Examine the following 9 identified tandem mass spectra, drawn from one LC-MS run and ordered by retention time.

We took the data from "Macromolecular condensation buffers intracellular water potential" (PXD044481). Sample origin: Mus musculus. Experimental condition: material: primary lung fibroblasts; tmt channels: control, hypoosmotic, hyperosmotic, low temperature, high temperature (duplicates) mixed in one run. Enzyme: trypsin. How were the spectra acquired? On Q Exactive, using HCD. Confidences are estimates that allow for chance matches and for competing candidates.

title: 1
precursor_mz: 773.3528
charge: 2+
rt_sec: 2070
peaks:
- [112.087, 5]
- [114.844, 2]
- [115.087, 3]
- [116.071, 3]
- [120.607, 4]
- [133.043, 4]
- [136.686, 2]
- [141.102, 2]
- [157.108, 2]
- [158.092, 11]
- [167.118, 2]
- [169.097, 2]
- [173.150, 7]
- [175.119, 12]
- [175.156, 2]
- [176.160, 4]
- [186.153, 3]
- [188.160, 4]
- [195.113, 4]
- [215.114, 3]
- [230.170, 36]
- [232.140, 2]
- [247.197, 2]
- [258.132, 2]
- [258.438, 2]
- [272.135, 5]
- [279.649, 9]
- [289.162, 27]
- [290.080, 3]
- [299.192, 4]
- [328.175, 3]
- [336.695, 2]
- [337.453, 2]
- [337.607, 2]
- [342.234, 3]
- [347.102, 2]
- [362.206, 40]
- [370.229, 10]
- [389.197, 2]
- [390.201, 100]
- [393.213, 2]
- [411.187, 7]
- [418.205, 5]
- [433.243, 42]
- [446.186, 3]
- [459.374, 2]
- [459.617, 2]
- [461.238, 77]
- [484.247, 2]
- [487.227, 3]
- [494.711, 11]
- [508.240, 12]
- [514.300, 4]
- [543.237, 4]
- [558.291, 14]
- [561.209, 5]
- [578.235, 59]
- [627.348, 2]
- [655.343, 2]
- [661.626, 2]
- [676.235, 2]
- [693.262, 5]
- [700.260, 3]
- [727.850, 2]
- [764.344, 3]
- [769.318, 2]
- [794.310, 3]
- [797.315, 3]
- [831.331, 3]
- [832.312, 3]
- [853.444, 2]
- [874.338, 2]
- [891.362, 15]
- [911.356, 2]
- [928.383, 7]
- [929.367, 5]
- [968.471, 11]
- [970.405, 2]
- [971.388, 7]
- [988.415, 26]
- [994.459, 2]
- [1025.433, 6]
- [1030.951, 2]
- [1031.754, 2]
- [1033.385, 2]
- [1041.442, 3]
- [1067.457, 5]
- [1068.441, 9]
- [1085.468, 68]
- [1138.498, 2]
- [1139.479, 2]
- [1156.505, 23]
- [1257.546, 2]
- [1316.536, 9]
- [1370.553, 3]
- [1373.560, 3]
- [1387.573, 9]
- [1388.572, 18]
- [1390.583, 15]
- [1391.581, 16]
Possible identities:
- [TMT6plex]-C[Carbamidomethyl]APPPTDC[Carbamidomethyl]EGGR	99%
PTMs: a TMT 6/10/11-plex tag on the N-terminus, carbamidomethylation on C1 and carbamidomethylation on C8 | Molecular formula: C59[13C]4H101N18[15N]O22S2 | Monoisotopic mass: 1544.6915 Da | From protein: Serine protease HTRA1 (Htra1, Q9R118) | Neutral mass: 1544.691 Da
Labelled peaks:
mz,ion
175.119,y1
232.140,y2
289.162,y3
418.205,y4
578.235,y5
693.262,y6
794.310,y7
891.362,y8
446.186,y8^2+
988.415,y9
494.711,y9^2+
1085.468,y10
543.237,y10^2+
1156.505,y11
390.201,b1
461.238,b2
558.291,b3
655.343,b4
853.444,b6
968.471,b7
1257.546,b9
157.108,y1-18
158.092,y1-17
215.114,y2-17
272.135,y3-17
561.209,y5-17
676.235,y6-17
874.338,y8-17
970.405,y9-18
971.388,y9-17
1067.457,y10-18
1068.441,y10-17
1138.498,y11-18
1139.479,y11-17
362.206,a1
433.243,a2
627.348,a4
764.344,precursor-18^2+
141.102,int. AP-28
167.118,int. PP-28
169.097,int. AP
195.113,int. PP
290.080,int. C[Carbamidomethyl]E
347.102,int. C[Carbamidomethyl]EG
393.213,int. PPPT
411.187,int. PPTD
508.240,int. PPPTD
700.260,int. PPTDC[Carbamidomethyl]E
112.087,imm R-17
133.043,imm C(cam)
230.170,cleaved tag

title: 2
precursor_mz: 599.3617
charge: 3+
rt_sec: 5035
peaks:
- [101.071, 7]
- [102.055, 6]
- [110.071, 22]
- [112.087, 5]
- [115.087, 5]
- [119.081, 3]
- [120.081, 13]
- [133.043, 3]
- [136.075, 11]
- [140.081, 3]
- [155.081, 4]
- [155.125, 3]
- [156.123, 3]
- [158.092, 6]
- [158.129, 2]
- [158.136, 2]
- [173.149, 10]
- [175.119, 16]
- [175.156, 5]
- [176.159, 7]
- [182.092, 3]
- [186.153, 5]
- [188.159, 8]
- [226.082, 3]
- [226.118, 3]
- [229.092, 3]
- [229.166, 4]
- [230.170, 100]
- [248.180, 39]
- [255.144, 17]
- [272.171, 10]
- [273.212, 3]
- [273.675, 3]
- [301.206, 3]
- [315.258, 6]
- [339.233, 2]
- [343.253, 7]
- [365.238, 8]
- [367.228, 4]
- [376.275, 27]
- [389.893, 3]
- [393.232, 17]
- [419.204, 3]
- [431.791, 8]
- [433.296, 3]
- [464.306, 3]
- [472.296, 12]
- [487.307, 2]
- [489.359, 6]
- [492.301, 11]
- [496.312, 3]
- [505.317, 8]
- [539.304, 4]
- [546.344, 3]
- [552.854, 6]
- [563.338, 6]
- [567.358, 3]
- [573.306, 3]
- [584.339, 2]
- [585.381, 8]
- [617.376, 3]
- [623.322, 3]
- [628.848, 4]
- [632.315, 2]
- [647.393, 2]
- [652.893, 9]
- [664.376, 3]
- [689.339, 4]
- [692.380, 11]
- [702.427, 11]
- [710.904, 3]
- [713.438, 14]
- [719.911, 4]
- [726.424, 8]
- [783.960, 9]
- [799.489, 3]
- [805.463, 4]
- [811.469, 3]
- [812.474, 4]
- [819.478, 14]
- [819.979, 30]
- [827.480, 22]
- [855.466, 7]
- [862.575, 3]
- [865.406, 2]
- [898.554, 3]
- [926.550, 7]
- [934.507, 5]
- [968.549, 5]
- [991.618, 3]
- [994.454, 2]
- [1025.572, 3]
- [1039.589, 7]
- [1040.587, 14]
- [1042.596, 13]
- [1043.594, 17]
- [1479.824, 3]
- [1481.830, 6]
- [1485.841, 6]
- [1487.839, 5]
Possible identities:
- [TMT6plex]-YVAEIEK[TMT6plex]EK[TMT6plex]	99%
PTMs: a TMT 6/10/11-plex tag on the N-terminus, a TMT 6/10/11-plex tag on K7 and a TMT 6/10/11-plex tag on K9 | Molecular formula: C74[13C]12H141N14[15N]3O23 | Monoisotopic mass: 1795.0700 Da | From protein: Proteasome subunit alpha type-7 (Psma7, Q9Z2U0) | Neutral mass: 1795.063 Da
Labelled peaks:
mz,ion
376.275,y1
505.317,y2
862.575,y3
431.791,y3^2+
991.618,y4
496.312,y4^2+
552.854,y5^2+
617.376,y6^2+
652.893,y7^2+
702.427,y8^2+
393.232,b1
492.301,b2
563.338,b3
692.380,b4
805.463,b5
934.507,b6
710.904,b8^2+
487.307,y2-18
365.238,a1
464.306,a2
102.055,imm E
136.075,imm Y
230.170,cleaved tag

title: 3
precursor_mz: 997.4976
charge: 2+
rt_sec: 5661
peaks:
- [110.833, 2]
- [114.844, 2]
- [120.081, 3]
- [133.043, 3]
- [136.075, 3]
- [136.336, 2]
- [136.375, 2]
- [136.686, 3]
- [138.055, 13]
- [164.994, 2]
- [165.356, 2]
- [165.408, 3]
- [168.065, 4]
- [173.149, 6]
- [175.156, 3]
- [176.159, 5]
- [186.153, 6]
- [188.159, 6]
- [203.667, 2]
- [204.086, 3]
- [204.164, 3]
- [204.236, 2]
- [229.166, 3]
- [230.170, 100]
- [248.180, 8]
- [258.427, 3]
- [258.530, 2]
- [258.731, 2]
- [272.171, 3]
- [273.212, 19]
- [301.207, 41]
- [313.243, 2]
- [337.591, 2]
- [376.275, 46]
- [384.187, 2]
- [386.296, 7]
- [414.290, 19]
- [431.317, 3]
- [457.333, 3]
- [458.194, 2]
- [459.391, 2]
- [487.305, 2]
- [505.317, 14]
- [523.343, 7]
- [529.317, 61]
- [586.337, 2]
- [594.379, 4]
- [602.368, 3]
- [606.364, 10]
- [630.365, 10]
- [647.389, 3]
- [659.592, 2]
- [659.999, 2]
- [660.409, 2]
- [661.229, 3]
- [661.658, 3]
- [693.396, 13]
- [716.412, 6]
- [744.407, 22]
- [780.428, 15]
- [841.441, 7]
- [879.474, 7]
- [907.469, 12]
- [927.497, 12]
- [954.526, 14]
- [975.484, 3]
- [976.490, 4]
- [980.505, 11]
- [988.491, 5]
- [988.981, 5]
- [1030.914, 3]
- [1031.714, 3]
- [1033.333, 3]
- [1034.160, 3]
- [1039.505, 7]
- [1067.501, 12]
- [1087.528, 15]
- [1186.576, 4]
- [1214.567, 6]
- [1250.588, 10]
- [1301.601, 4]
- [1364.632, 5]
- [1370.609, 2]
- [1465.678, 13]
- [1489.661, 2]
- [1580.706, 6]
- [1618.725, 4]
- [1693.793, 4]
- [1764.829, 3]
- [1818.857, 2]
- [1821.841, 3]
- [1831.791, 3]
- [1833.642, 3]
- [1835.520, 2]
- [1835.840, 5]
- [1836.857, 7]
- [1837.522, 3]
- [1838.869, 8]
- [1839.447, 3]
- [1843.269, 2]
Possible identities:
- [TMT6plex]-ALDTNYC[Carbamidomethyl]FSSTEK[TMT6plex]	99%
PTMs: a TMT 6/10/11-plex tag on the N-terminus, carbamidomethylation on C7 and a TMT 6/10/11-plex tag on K13 | Molecular formula: C81[13C]8H138N18[15N]2O29S | Monoisotopic mass: 1992.9868 Da | From protein: Transforming growth factor beta-1 proprotein (Tgfb1, P04202) | Neutral mass: 1992.981 Da
Labelled peaks:
mz,ion
376.275,y1
505.317,y2
606.364,y3
693.396,y4
780.428,y5
927.497,y6
1087.528,y7
1250.588,y8
1364.632,y9
1465.678,y10
1580.706,y11
1693.793,y12
301.207,b1
414.290,b2
529.317,b3
630.365,b4
744.407,b5
907.469,b6
1067.501,b7
1214.567,b8
1301.601,b9
1618.725,b12
487.305,y2-18
1370.609,b10-18
273.212,a1
386.296,a2
602.368,a4
716.412,a5
879.474,a6
1039.505,a7
1186.576,a8
988.491,precursor-18^2+
988.981,precursor-17^2+
120.081,imm F
133.043,imm C(cam)
136.075,imm Y
230.170,cleaved tag

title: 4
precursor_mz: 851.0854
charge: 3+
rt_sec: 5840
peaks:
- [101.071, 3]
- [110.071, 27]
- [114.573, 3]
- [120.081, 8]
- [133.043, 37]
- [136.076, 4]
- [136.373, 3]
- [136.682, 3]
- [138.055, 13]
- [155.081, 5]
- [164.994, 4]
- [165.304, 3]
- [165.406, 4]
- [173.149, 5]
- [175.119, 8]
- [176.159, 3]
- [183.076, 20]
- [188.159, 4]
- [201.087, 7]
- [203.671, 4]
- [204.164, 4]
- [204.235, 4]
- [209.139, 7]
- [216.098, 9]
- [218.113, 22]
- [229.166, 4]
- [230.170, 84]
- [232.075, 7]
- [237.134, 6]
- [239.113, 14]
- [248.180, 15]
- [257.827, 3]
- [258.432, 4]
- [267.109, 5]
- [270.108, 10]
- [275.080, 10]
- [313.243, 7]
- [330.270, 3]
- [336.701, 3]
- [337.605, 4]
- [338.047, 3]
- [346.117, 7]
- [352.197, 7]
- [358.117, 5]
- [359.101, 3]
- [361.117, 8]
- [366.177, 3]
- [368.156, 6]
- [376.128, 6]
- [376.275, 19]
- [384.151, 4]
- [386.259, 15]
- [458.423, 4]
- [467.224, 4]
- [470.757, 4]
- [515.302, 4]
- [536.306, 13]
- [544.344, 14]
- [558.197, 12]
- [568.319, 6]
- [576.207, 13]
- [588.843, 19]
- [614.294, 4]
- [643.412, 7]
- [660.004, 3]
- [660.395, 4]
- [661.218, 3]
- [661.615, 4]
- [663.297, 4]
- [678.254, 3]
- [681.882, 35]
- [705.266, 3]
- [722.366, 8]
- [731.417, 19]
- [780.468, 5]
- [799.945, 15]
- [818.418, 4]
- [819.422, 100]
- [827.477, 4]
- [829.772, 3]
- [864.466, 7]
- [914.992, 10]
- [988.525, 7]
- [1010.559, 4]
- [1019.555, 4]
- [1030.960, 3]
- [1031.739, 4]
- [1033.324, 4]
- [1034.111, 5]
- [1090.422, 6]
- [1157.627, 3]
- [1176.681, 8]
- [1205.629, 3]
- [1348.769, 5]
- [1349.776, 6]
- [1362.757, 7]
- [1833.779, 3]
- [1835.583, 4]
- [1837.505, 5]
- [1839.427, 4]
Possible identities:
- [Acetyl]-SAC[Carbamidomethyl]NTFTEHVWK[TMT6plex]PGEC[Carbamidomethyl]K[TMT6plex]	99%
PTMs: acetylation on the N-terminus, carbamidomethylation on C3, a TMT 6/10/11-plex tag on K12, carbamidomethylation on C16 and a TMT 6/10/11-plex tag on K17 | Molecular formula: C106[13C]8H173N27[15N]2O33S2 | Monoisotopic mass: 2550.2401 Da | From protein: Inactive tyrosine-protein kinase PEAK1 (Peak1, Q69Z38) | Neutral mass: 2550.234 Da
Labelled peaks:
mz,ion
376.275,y1
536.306,y2
722.366,y4
819.422,y5
1176.681,y6
588.843,y6^2+
1362.757,y7
681.882,y7^2+
731.417,y8^2+
799.945,y9^2+
864.466,y10^2+
914.992,y11^2+
988.525,y12^2+
201.087,b2
361.117,b3
576.207,b5
1090.422,b9
183.076,b2-18
558.197,b5-18
705.266,b6-18
155.081,int. PG
209.139,int. HV-28
216.098,int. NT
232.075,int. AC[Carbamidomethyl]
237.134,int. HV
239.113,int. EH-28
267.109,int. EH
275.080,int. C[Carbamidomethyl]N
346.117,int. AC[Carbamidomethyl]N
358.117,int. C[Carbamidomethyl]NT-18
366.177,int. EHV
368.156,int. TEH
376.128,int. C[Carbamidomethyl]NT
467.224,int. TEHV
544.344,int. WK[TMT6plex]
643.412,int. VWK[TMT6plex]
780.468,int. HVWK[TMT6plex]
110.071,imm H
120.081,imm F
133.043,imm C(cam)
230.170,cleaved tag

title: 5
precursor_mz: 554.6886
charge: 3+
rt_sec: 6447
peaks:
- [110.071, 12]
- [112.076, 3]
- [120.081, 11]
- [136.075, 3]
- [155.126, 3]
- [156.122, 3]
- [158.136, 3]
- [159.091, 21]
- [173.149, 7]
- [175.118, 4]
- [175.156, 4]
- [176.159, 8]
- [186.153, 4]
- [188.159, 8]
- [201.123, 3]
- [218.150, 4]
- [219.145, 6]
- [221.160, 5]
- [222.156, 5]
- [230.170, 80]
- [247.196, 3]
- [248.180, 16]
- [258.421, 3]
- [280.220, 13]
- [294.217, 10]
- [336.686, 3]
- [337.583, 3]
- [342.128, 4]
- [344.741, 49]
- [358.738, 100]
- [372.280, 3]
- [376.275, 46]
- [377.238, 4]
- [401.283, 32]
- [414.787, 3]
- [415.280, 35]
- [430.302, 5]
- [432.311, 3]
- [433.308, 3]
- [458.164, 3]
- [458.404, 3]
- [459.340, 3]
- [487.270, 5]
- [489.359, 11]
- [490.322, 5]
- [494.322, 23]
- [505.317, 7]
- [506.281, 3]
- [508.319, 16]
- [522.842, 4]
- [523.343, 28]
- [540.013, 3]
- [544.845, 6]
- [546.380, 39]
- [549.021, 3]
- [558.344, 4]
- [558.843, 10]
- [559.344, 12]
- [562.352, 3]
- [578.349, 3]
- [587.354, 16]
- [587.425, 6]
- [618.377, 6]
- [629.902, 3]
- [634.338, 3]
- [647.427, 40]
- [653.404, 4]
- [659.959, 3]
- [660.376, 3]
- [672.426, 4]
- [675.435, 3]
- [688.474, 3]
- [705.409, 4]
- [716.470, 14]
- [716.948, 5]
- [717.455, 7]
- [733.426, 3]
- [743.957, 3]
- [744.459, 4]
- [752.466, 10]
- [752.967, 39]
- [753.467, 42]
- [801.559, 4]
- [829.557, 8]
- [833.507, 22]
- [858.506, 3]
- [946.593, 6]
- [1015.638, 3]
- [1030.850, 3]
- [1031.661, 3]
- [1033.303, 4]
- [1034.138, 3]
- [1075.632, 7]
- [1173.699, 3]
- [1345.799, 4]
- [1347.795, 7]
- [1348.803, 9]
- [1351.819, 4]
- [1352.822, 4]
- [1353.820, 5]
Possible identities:
- [TMT6plex]-K[TMT6plex]EIWTGLK[TMT6plex]	99%
PTMs: a TMT 6/10/11-plex tag on the N-terminus, a TMT 6/10/11-plex tag on K1 and a TMT 6/10/11-plex tag on K8 | Molecular formula: C70[13C]12H135N14[15N]3O18 | Monoisotopic mass: 1661.0485 Da | From protein: Lymphocyte antigen 75 (Ly75, Q60767) | Neutral mass: 1661.044 Da
Labelled peaks:
mz,ion
376.275,y1
489.359,y2
546.380,y3
647.427,y4
833.507,y5
946.593,y6
1075.632,y7
587.425,b1
294.217,b1^2+
716.470,b2
358.738,b2^2+
829.557,b3
415.280,b3^2+
1015.638,b4
508.319,b4^2+
558.843,b5^2+
1173.699,b6
587.354,b6^2+
578.349,b6-18^2+
688.474,a2
801.559,a3
159.091,imm W
230.170,cleaved tag
559.344,b5^2+ M+1

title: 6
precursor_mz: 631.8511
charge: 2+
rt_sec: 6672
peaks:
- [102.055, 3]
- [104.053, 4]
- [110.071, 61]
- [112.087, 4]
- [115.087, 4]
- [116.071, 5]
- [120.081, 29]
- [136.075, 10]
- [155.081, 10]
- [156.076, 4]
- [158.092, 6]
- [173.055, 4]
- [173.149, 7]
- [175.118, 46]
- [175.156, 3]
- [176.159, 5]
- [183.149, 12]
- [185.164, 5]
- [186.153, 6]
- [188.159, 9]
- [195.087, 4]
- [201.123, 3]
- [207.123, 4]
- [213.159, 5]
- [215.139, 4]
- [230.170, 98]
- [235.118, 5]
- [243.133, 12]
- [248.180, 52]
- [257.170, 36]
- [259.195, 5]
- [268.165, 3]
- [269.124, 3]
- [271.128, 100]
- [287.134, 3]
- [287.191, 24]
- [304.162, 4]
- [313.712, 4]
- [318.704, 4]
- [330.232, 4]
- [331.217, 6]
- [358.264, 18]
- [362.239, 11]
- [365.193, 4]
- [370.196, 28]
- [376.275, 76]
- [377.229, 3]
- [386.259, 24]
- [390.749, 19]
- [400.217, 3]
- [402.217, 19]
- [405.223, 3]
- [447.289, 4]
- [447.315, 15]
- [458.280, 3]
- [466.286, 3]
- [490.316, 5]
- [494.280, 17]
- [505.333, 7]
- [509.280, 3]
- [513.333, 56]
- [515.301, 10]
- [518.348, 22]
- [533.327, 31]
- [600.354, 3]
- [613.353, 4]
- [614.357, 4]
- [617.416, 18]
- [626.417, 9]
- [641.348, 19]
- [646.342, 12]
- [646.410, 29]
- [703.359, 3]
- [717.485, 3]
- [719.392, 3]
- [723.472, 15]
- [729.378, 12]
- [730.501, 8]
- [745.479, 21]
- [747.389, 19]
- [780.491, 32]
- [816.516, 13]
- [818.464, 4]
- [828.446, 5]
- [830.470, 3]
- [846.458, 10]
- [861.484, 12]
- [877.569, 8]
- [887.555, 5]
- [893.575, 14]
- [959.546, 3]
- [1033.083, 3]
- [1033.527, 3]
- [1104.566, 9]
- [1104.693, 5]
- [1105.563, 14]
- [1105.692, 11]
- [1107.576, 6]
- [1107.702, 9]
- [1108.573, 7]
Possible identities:
- [TMT6plex]-GDIMTVLER	90%
PTMs: a TMT 6/10/11-plex tag on the N-terminus | Molecular formula: C51[13C]4H96N13[15N]O17S | Monoisotopic mass: 1261.6903 Da | From protein: Breast cancer anti-estrogen resistance protein 1 (Bcar1, Q61140) | Neutral mass: 1261.688 Da
Labelled peaks:
mz,ion
175.118,y1
304.162,y2
861.484,y7
287.191,b1
402.217,b2
515.301,b3
646.342,b4
747.389,b5
846.458,b6
959.546,b7
158.092,y1-17
287.134,y2-17
400.217,y3-17
729.378,b5-18
828.446,b6-18
259.195,a1
719.392,a5
818.464,a6
102.055,imm E
104.053,imm M
112.087,imm R-17
230.170,cleaved tag
Likely also present: [TMT6plex]-GVFIVAAK[TMT6plex] (2+, m/z 631.91): y1 376.275, b2 386.259, y2 447.315, y3 518.348, b3 533.327, y4 617.416, b4 646.410, y5 730.501, b5 745.479, b6 816.516, y6 877.569, b7 887.555

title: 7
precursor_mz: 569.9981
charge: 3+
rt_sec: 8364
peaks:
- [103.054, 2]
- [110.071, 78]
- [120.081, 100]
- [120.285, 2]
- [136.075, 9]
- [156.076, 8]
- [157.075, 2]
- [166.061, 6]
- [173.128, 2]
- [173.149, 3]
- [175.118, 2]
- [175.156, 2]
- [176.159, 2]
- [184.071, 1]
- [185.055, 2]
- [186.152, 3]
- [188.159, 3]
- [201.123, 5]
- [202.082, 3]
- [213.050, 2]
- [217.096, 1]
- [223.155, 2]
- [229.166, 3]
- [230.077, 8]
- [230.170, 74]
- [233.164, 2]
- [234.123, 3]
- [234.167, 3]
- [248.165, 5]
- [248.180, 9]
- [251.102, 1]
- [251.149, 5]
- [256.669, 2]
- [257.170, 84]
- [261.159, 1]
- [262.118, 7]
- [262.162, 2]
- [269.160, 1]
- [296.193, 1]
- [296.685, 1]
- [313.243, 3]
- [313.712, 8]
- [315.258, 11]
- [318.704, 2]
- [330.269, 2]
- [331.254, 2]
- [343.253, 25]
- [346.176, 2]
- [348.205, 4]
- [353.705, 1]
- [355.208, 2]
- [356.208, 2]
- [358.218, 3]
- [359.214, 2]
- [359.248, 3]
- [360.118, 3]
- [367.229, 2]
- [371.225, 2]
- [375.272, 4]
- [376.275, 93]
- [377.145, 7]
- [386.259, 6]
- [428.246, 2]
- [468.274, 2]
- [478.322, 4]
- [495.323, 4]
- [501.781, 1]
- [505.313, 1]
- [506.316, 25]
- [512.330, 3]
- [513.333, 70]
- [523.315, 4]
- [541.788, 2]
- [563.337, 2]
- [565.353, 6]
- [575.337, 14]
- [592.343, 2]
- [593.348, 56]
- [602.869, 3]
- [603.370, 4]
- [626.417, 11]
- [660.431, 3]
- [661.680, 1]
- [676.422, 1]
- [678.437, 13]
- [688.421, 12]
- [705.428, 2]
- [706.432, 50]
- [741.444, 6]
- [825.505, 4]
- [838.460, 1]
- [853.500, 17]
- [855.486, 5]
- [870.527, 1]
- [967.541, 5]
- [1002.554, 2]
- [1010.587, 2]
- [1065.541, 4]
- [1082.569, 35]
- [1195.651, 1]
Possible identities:
- [TMT6plex]-LYSLFNDIHK[TMT6plex]	99%
PTMs: a TMT 6/10/11-plex tag on the N-terminus and a TMT 6/10/11-plex tag on K10 | Molecular formula: C75[13C]8H128N16[15N]2O20 | Monoisotopic mass: 1706.9761 Da | From protein: CCN family member 1 (Ccn1, P18406) | Neutral mass: 1706.972 Da
Labelled peaks:
mz,ion
376.275,y1
513.333,y2
257.170,y2^2+
626.417,y3
313.712,y3^2+
741.444,y4
371.225,y4^2+
855.486,y5
428.246,y5^2+
1002.554,y6
501.781,y6^2+
343.253,b1
506.316,b2
593.348,b3
706.432,b4
853.500,b5
967.541,b6
1082.569,b7
1195.651,b8
359.248,y1-17
495.323,y2-18
838.460,y5-17
575.337,b3-18
688.421,b4-18
1065.541,b7-17
315.258,a1
478.322,a2
565.353,a3
678.437,a4
825.505,a5
173.128,int. SL-28
201.123,int. SL
202.082,int. ND-28
223.155,int. IH-28
230.077,int. ND
233.164,int. LF-28
234.123,int. FN-28
251.102,int. YS
251.149,int. IH
261.159,int. LF
262.118,int. FN
377.145,int. FND
110.071,imm H
120.081,imm F
136.075,imm Y
230.170,cleaved tag

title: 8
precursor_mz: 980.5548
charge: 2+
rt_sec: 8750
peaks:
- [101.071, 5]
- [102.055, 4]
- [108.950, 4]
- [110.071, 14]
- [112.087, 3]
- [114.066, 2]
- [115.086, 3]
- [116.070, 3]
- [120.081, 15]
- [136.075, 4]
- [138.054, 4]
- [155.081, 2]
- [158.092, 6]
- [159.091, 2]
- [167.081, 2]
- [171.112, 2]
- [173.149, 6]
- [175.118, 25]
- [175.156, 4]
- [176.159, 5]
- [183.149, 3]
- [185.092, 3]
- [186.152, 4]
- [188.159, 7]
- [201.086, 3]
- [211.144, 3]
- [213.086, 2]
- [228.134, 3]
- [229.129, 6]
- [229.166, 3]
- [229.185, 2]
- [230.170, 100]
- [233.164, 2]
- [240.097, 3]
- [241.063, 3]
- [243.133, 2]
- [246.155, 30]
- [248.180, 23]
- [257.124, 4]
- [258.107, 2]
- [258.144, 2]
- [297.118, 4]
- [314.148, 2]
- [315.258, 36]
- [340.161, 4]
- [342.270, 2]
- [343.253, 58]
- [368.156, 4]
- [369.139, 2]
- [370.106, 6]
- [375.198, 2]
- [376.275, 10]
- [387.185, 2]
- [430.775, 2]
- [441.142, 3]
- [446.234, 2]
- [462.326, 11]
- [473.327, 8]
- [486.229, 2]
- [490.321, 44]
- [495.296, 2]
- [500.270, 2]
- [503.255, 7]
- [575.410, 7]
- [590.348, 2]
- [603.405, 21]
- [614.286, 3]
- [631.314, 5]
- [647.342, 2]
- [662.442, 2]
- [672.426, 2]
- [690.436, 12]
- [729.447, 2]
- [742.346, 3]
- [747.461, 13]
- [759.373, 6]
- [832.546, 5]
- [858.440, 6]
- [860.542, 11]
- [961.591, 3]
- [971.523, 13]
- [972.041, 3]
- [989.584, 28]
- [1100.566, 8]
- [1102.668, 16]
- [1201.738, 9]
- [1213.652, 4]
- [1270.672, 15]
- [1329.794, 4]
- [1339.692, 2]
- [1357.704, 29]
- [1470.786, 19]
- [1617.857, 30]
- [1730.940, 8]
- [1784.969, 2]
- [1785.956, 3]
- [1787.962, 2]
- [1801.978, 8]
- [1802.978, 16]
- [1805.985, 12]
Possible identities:
- [TMT6plex]-LFLSGLELVQQGAEAR	99%
PTMs: a TMT 6/10/11-plex tag on the N-terminus | Molecular formula: C85[13C]4H147N22[15N]O26 | Monoisotopic mass: 1959.0992 Da | Neutral mass: 1959.095 Da
Labelled peaks:
mz,ion
175.118,y1
246.155,y2
375.198,y3
446.234,y4
503.255,y5
631.314,y6
759.373,y7
858.440,y8
971.523,y9
1100.566,y10
1213.652,y11
1270.672,y12
1357.704,y13
1470.786,y14
1617.857,y15
343.253,b1
490.321,b2
603.405,b3
690.436,b4
747.461,b5
860.542,b6
989.584,b7
1102.668,b8
1201.738,b9
1329.794,b10
158.092,y1-17
229.129,y2-17
486.229,y5-17
614.286,y6-17
742.346,y7-17
1339.692,y13-18
672.426,b4-18
729.447,b5-18
315.258,a1
462.326,a2
575.410,a3
662.442,a4
832.546,a6
961.591,a7
972.041,precursor-17^2+
171.112,int. GL
201.086,int. AE
228.134,int. VQ
240.097,int. GAE-18
243.133,int. LE
257.124,int. QQ
258.107,int. GAE
258.144,int. LSG
387.185,int. SGLE
101.071,imm Q
102.055,imm E
112.087,imm R-17
120.081,imm F
230.170,cleaved tag

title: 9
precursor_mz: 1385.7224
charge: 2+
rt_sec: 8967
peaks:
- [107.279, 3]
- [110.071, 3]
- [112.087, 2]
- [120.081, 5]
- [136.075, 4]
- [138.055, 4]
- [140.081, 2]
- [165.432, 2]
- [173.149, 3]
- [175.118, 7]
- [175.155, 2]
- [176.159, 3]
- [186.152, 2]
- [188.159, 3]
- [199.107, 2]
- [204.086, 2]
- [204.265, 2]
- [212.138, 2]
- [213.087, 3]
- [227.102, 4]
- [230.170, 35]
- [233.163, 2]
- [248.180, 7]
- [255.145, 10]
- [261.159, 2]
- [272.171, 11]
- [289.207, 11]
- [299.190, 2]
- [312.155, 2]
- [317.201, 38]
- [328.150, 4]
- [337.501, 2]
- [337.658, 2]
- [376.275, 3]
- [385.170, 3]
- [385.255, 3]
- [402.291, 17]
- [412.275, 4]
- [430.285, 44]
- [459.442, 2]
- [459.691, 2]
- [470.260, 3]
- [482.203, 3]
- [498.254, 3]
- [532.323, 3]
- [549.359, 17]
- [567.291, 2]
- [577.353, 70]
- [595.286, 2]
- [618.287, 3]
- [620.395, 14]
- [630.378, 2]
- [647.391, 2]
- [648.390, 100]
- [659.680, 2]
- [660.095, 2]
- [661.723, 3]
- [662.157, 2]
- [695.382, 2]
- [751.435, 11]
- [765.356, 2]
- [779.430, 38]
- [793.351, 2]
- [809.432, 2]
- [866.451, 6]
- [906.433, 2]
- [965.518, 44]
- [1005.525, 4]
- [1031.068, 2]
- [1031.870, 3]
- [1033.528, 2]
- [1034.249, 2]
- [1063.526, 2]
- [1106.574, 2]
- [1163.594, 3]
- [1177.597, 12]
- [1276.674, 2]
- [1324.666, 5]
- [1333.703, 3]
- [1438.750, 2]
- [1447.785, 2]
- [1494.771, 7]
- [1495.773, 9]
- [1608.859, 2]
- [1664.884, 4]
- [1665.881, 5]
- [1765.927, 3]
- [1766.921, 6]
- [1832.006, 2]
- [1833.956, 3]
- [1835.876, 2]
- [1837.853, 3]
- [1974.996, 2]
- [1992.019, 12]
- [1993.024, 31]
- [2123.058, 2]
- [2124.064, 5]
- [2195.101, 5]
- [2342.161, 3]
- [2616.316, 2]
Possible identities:
- [TMT6plex]-SLFAMPETGIGLFPDVGGGYFLPR	99%
PTMs: a TMT 6/10/11-plex tag on the N-terminus | Molecular formula: C128[13C]4H197N28[15N]O34S | Monoisotopic mass: 2769.4403 Da | From protein: 3-hydroxyisobutyryl-CoA hydrolase, mitochondrial (Hibch, Q8QZS1) | Neutral mass: 2769.430 Da
Labelled peaks:
mz,ion
175.118,y1
272.171,y2
385.255,y3
532.323,y4
695.382,y5
809.432,y7
866.451,y8
965.518,y9
1177.597,y11
1324.666,y12
1494.771,y14
1664.884,y16
1765.927,y17
1992.019,y19
2123.058,y20
317.201,b1
430.285,b2
577.353,b3
648.390,b4
779.430,b5
1005.525,b7
1106.574,b8
1163.594,b9
1276.674,b10
1333.703,b11
255.145,y2-17
1063.526,y10-17
1974.996,y19-17
412.275,b2-18
630.378,b4-18
289.207,a1
402.291,a2
549.359,a3
620.395,a4
751.435,a5
199.107,int. PE-28
213.087,int. PD
227.102,int. PE
233.163,int. LF-28
261.159,int. LF
312.155,int. PDV
328.150,int. PET
385.170,int. PETG
498.254,int. PETGI
112.087,imm R-17
120.081,imm F
136.075,imm Y
230.170,cleaved tag
1495.773,y14 M+1
1665.881,y16 M+1
1766.921,y17 M+1
2124.064,y20 M+1